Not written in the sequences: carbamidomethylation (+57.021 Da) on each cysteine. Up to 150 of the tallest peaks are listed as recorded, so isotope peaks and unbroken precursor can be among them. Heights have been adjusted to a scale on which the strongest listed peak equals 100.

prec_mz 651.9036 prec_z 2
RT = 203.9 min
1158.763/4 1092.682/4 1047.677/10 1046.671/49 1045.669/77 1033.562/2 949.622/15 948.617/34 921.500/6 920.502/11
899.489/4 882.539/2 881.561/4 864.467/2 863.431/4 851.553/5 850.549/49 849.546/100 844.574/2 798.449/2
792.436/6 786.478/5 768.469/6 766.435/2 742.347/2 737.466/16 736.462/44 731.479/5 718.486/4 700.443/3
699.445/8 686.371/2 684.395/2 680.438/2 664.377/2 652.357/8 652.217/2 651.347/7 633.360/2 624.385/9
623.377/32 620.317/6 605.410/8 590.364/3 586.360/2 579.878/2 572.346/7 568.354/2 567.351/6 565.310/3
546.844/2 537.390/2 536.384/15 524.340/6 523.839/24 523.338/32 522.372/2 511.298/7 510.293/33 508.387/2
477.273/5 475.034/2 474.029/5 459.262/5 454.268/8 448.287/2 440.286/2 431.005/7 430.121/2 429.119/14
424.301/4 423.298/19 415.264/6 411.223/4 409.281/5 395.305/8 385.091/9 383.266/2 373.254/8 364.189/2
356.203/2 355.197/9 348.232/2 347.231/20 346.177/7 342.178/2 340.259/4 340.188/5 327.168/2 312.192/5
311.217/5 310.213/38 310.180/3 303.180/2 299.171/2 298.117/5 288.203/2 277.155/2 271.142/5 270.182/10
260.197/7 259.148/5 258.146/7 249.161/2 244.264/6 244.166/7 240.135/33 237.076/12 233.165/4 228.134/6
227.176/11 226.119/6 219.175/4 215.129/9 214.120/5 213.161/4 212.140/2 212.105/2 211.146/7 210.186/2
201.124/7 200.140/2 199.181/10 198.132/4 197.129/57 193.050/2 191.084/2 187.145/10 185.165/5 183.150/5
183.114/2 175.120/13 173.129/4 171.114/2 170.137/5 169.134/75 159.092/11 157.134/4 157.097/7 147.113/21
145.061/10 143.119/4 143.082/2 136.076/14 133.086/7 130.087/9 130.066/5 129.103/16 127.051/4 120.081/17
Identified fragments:
147.113 y1
260.197 y2
347.231 y3
510.293 y4
623.377 y5
312.192 y5++
736.462 y6
849.546 y7
948.617 y8
1045.669 y9
523.338 y9++
1158.763 y10
579.878 y10++
145.061 b1
258.146 b2
355.197 b3
454.268 b4
567.351 b5
680.438 b6
129.103 y1-H2O
130.087 y1-NH3
240.135 b2-H2O
169.134 internal PV-CO
173.129 internal SI-CO
183.114 internal SI-H2O
183.150 internal LP-CO
185.165 internal VL-CO
197.129 internal PV
199.181 internal LL-CO
201.124 internal SI
211.146 internal LP
213.161 internal VL
227.176 internal LL
249.161 internal LY-CO
277.155 internal LY
310.213 internal LPV
340.259 internal LLL
346.177 internal LYS-H2O
364.189 internal LYS
423.298 internal LPVL
477.273 internal LLYS
536.384 internal PVLLL
699.445 internal PVLLLY
136.076 imm. Y
170.137 internal PV-CO M+1
198.132 internal PV M+1
311.217 internal LPV M+1
348.232 y3 M+1
356.203 b3 M+1
424.301 internal LPVL M+1
511.298 y4 M+1
523.839 y9++ M+1
524.340 y9++ M+2
537.390 internal PVLLL M+1
568.354 b5 M+1
624.385 y5 M+1
700.443 internal PVLLLY M+1
737.466 y6 M+1
850.549 y7 M+1
851.553 y7 M+2
949.622 y8 M+1
1046.671 y9 M+1
1047.677 y9 M+2
Proposed peptide: [Carbamyl]-TLPVLLLYSIK
Assignment confidence: 99%
Other contenders: none found
Modified residues: carbamylation on the N-terminus; Formula: C63H107N13O16; Precursor mass error: -2.5 ppm; Bonds covered: 10 of 10

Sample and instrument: Sampled organism(s): Homo sapiens. Recorded for this sample: run type: fraction series; strain: HEK293; material: cells; dose: 250 µg peptide; fraction: 05. Peptides were produced with trypsin as the protease. Note that fragmentation was by HCD.